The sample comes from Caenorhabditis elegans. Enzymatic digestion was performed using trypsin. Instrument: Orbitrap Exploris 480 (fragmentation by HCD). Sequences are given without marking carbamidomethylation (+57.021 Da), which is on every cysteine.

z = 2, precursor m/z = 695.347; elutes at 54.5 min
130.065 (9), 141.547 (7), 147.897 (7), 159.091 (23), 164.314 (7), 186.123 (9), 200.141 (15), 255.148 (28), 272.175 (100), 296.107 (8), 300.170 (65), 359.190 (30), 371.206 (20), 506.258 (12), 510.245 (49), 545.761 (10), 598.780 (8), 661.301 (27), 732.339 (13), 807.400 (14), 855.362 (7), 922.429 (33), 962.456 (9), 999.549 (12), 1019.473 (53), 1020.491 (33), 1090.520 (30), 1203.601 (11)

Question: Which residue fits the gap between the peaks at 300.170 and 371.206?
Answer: Observed difference: 71.036. Matching residue: alanine (A). Residue mass: 71.037.

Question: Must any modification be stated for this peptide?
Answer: Yep: deamidation on N5.

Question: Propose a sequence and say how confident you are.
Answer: WLAPN[Deamidated]GMLFPDK, 0.99

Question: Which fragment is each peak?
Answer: 159.091 Imm-W | 272.175 a2 | 300.170 b2 | 359.190 y3 | 371.206 b3 | 506.258 y4 | 510.245 y9²⁺ | 545.761 y10²⁺ | 661.301 internal-PN[Deamidated]GMLF | 807.400 y7 | 922.429 y8 | 1019.473 y9 | 1090.520 y10 | 1203.601 y11